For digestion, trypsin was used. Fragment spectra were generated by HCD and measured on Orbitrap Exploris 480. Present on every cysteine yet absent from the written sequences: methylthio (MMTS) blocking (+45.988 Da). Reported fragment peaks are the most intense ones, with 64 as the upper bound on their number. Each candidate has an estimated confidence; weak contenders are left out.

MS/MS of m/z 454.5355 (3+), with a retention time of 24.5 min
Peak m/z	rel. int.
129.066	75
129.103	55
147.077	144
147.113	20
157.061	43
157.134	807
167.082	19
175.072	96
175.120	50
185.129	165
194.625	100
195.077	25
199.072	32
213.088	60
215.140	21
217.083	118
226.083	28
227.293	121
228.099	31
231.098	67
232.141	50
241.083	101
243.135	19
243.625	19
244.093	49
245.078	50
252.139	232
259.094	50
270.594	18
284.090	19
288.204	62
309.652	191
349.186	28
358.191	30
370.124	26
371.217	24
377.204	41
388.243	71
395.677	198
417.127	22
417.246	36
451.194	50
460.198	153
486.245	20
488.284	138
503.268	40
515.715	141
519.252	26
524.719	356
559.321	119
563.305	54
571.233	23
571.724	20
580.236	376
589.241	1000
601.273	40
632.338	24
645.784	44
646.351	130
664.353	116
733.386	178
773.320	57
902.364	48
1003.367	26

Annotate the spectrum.
175.120 [y1 +R] | 232.141 [y2 +G] | 388.243 [y3 +R] | 194.625 [y3^2] | 503.268 [y4 +D] | 252.139 [y4^2] | 309.652 [y5^2 +D] | 395.677 [y7^2 +GD] | 460.198 [y8^2 +E] | 524.719 [y9^2 +E] | 589.241 [y10^2 +E] | 645.784 [y11^2 +I] | 185.129 [b2 +AI] | 371.217 [y3-NH3] | 486.245 [y4-NH3] | 243.135 [y4-H2O^2] | 243.625 [y4-NH3^2] | 601.273 [y5-NH3] | 773.320 [y7-NH3] | 902.364 [y8-NH3] | 451.194 [y8-H2O^2] | 515.715 [y9-H2O^2] | 580.236 [y10-H2O^2] | 157.134 [a2] | 231.098 [EE-CO internal] | 241.083 [EE-H2O internal] | 259.094 [EE internal] | 417.127 [EGDD internal]

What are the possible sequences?
AIEEEGDDDRGR
Conf.: 0.99